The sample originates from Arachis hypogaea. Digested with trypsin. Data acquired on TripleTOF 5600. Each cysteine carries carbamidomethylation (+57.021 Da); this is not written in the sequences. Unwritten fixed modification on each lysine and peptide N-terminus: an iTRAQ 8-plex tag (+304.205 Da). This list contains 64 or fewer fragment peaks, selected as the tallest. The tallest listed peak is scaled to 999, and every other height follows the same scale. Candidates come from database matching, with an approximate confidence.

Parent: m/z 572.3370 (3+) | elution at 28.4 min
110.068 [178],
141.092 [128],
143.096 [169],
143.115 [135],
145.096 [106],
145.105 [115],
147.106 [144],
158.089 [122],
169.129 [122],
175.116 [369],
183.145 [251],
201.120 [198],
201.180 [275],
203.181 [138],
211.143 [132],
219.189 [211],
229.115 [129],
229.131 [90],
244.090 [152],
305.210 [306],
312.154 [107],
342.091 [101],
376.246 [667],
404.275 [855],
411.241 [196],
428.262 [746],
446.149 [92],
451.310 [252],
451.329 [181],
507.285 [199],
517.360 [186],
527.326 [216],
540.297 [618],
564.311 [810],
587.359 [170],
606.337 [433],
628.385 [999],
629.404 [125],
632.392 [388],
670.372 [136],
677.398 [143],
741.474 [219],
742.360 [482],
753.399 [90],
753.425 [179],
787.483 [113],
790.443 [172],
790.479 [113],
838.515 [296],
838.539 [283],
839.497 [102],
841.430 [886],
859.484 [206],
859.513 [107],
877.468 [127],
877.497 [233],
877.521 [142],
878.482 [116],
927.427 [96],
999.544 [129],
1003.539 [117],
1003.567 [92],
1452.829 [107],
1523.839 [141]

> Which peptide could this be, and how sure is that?
VLN(+0.98)TGSPITVPVGR (confident)

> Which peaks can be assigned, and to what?
y1 (175.116); y4 (428.262); y5 (527.326); y6 (628.385); y7 (741.474); y8 (838.515); b1 (404.275); b2 (517.360); b3 (632.392); b6 (877.497); y4-NH3 (411.241); b6-H2O (859.484); b13-NH3 (1523.839)